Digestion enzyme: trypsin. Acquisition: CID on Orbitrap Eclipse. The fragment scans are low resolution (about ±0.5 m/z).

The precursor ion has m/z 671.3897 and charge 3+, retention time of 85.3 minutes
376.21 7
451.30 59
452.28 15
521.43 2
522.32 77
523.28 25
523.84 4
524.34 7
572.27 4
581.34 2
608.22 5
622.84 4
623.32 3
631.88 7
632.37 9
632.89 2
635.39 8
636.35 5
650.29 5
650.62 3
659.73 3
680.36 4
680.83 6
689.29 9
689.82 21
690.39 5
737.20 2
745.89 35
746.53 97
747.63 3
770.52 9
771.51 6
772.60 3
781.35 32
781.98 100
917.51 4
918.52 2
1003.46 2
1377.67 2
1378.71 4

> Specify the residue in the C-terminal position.
Lysine, written K.

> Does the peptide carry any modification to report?
Yes, it has a TMTpro tag on the N-terminus and a TMTpro tag on K13.

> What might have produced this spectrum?
(+304.21)-APVVVFEDTDIAK(+304.21)
Match probability: 99%

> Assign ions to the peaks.
451.30 y1 +K(+304.21), 522.32 y2 +A, 635.39 y3 +I, 376.21 b1 +(+304.21)-A, 917.51 b6, 523.84 b7++ +E, 581.34 b8++ +D, 631.88 b9++ +T, 1377.67 b10 +D, 689.82 b10++, 745.89 b11++ +I, 781.35 b12++ +A, 622.84 b9-H2O++, 680.36 b10-H2O++, 770.52 b5 or y11++, 452.28 y1 M+1, 523.28 y2 M+1, 918.52 b6 M+1

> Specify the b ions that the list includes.
b1, b6, b7, b8, b9, b10, b11 and b12.

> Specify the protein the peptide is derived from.
4-aminobutyraldehyde dehydrogenase (KY5_5811, A0A291QGJ3), residues 256 to 268; the same sequence is also encoded elsewhere (other genes: 1).